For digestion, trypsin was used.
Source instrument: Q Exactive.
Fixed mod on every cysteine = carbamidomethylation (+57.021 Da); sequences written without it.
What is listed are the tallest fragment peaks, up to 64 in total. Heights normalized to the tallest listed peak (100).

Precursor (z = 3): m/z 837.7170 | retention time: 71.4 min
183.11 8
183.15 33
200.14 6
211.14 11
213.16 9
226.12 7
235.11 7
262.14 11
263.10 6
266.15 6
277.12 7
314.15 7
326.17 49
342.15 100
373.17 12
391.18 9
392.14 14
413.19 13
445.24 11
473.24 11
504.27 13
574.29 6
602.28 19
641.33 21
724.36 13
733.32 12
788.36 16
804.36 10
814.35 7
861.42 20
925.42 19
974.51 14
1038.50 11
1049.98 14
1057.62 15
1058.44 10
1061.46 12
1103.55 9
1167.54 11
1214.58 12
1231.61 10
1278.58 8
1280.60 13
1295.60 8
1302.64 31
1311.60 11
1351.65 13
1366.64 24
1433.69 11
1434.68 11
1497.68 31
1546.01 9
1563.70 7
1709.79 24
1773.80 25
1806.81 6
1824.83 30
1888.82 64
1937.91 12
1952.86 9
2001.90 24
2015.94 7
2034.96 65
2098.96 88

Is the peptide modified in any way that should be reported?
Yes - cyclisation to pyroglutamate on the N-terminus and oxidation on M16.

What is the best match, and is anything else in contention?
(-17.03)-QVMAPLDFEMAQELHM(+15.99)HLEDK 99%

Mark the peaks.
342.15 b3; 2098.96 y17; 2034.96 y17-CH4SO; 1888.82 y15; 326.17 int PLD; 183.15 int PL-CO; 1497.68 y12; 1302.64 y11-CH4SO; 1824.83 y15-CH4SO; 1773.80 y14; 2001.90 y16; 1366.64 y11; 1709.79 y14-CH4SO; 641.33 y5; 861.42 y7-CH4SO; 602.28 int PLDFE; 925.42 y7; 788.36 y6; 1049.98 y17²⁺; 974.51 y8-CH4SO; 392.14 int DFE; 504.27 y4; 413.19 b4; 724.36 y6-CH4SO; 373.17 y3-H2O; 1937.91 y16-CH4SO; 733.32 int PLDFEM; 262.14 y2; 1433.69 y12-CH4SO; 473.24 int PLDF; 1167.54 y9; 1038.50 y8; 211.14 int PL; 1231.61 y10-CH4SO; 1103.55 y9-CH4SO; 391.18 y3; 183.11 a2; 1278.58 y10-NH3; 1295.60 y10; 235.11 int DF-CO; 314.15 a3; 277.12 int FE; 263.10 int DF; 1806.81 b16-CH4SO

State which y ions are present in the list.
y2, y3, y4, y5, y6, y7, y8, y9, y10, y11, y12, y14, y15, y16 and y17.